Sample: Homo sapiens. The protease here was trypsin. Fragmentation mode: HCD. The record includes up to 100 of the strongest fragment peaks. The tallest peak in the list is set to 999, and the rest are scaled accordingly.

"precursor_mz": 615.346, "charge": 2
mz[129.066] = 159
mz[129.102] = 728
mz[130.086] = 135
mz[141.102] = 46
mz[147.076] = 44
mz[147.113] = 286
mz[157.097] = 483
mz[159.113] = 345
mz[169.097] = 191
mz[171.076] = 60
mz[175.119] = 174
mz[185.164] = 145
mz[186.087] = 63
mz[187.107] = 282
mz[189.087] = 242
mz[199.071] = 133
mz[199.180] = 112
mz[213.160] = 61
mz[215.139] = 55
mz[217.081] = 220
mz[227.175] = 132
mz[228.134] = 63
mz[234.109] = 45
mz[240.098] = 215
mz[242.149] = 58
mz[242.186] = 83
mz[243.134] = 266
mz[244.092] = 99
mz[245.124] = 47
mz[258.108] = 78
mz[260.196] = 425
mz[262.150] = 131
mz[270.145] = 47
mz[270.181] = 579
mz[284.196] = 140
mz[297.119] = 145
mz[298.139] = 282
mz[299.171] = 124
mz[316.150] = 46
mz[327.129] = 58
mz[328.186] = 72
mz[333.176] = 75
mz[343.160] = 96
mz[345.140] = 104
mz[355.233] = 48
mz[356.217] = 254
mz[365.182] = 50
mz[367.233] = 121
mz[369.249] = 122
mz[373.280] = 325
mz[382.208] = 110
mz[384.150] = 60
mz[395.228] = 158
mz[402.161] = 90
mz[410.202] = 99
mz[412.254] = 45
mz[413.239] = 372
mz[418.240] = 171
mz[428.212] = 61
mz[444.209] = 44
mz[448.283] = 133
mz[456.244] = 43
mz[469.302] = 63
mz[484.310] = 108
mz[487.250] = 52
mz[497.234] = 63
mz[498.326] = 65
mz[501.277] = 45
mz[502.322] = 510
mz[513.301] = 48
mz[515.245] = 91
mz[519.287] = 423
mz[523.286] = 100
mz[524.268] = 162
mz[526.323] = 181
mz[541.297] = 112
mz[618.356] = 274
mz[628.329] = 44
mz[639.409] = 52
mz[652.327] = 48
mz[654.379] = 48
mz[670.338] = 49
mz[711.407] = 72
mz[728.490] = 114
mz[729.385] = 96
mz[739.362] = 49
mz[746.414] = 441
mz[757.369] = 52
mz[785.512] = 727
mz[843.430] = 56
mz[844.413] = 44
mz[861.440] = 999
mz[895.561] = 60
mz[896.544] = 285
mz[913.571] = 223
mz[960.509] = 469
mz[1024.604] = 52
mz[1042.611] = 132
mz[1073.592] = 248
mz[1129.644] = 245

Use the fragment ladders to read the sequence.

The precursor's neutral mass is 1228.677 Da, given m/z 615.346 and charge 2+.

The y ions, taken from the C-terminus, build up from water plus a proton (19.018):
y1 175.119: +156.101 = R
y2 262.150: +87.031 = S
y(n) 418.240: +156.090 = a gap (could be R, or G + V, in either order)
y(n) 519.287: +101.047 = T
y(n) 618.356: +99.069 = V
y(n) 746.414: +128.058 = Q
y(n) 861.440: +115.026 = D
y(n) 960.509: +99.069 = V
y(n) 1073.592: +113.083 = L/I
Step from the final y ion to the whole peptide (MH+): 156.09 = a gap (could be R, or G + V, in either order)

The b-ion series, read from the N-terminus, with a start of 1.007 (one proton):
b(n) 157.097: +156.090 = a gap (could be R, or G + V, in either order)
b(n) 270.181: +113.084 = L/I
b(n) 369.249: +99.068 = V
b(n) 711.407: +342.158 = a stretch of undetermined residues

Combined: <gap 156.090>LVDQVT<gap 156.090>SR. These steps give only the mass of each gap. L stands for leucine or isoleucine, which have the same mass.

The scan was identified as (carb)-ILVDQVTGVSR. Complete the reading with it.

156.090 = (carb)-I (calculated 156.090)
156.090 = GV (calculated 156.090)
The peptide's calculated mass is 1228.678 Da.

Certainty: secure
Assigned peaks:
y1: 175.119
y2: 262.150
y4: 418.240
y5: 519.287
y6: 618.356
y7: 746.414
y8: 861.440
y9: 960.509
y10: 1073.592
b1: 157.097
b2: 270.181
b3: 369.249
b6: 711.407
y2-17: 245.124
y5-18: 501.277
y7-17: 729.385
y8-18: 843.430
y8-17: 844.413
a1: 129.102
a2: 242.186
int. LVD: 328.186
int. VDQ: 343.160
int. DQVT: 444.209
int. LVDQ: 456.244